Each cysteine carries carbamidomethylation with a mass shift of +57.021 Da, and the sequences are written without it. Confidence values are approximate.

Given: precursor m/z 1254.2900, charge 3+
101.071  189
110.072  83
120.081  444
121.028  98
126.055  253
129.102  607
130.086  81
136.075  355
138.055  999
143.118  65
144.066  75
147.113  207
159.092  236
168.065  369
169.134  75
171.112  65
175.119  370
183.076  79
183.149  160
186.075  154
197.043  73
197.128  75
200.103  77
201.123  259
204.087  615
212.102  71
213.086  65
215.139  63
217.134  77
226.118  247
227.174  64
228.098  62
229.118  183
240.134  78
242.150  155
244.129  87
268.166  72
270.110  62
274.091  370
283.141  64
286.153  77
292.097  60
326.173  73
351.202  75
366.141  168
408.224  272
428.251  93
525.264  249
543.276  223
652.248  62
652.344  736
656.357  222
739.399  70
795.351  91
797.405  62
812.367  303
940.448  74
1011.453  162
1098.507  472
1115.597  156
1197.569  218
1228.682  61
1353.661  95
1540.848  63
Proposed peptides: {"DIDKAITISSALQAGTVWVNCYGVVSAQCPFGGFK as its M+1 isotope": 0.85}
PTMs: only the fixed ones; Calculated mass: 3758.8437 Da; Explained intensity: 54%; Protein match: Aldehyde dehydrogenase 1A1 (ALDH1A1, P00352); Residues: 436-470; Species: Homo sapiens; Precursor neutral mass: 3759.848 Da (M+1 peak); Order taken from the database: D1-I2, D3-A5, T7-A11, Q13-Y22, G23-V24, S26-Q28, P30-F31, G33-F34
Identified fragments: {"101.071": "Imm-Q", "120.081": "Imm-F", "129.102": "y1-H2O", "130.086": "y1-NH3", "136.075": "Imm-Y", "147.113": "y1", "159.092": "Imm-W", "197.128": "int(IT-H2O)", "200.103": "int(QA)", "201.123": "a2", "215.139": "int(IT)", "229.118": "b2", "242.150": "int(LQ)", "244.129": "int(DK)", "286.153": "int(VW)", "351.202": "y3", "408.224": "y4", "428.251": "int(IDKA)", "525.264": "b5-H2O", "543.276": "b5", "652.344": "y6", "656.357": "b6", "739.399": "b7-H2O", "795.351": "y7-NH3", "812.367": "y7", "1098.507": "y10", "1115.597": "b11", "1197.569": "y11", "1228.682": "b12", "1353.661": "y13"}

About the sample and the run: The sample was taken from Homo sapiens. Experimental condition: strain: HUVEC (primary human umbilical vein endothelial cells); material: endothelial cells; treatment: interleukin 1-beta; extract: cytoplasmic fraction; method: Q Exactive, data-dependent acquisition, label-free. Digestion protease: trypsin. The peptide ions were fragmented by HCD.